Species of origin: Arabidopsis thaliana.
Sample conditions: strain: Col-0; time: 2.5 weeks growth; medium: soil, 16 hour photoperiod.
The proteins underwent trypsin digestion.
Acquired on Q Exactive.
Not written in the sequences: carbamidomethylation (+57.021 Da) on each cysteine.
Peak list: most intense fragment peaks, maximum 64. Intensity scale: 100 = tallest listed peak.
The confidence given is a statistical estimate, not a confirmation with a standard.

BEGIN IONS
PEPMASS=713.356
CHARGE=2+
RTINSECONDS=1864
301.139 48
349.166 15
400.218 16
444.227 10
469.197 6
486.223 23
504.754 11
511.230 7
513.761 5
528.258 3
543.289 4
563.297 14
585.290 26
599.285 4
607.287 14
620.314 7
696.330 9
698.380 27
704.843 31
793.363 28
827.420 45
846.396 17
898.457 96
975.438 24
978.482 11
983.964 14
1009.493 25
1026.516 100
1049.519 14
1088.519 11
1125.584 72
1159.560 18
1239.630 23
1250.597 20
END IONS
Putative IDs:
1) WNVQAEIVHCR(+14.02), 0.90
Mods: methylation on R11
Backbone bonds with an ion: 9 of 10
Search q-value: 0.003
Precursor neutral mass: 1424.697 Da
Residues the ladder does not order: C10-R11
Assigned peaks: 349.166 is y2, 469.197 is y3-NH3, 486.223 is y3, 504.754 is y8-H2O 2+, 511.230 is b4-NH3, 513.761 is y8 2+, 528.258 is b4, 563.297 is y9 2+, 585.290 is y4, 620.314 is y10 2+, 698.380 is y5, 704.843 is precursor-NH3 2+, 827.420 is y6, 898.457 is y7, 1009.493 is y8-NH3, 1026.516 is y8, 1125.584 is y9, 1239.630 is y10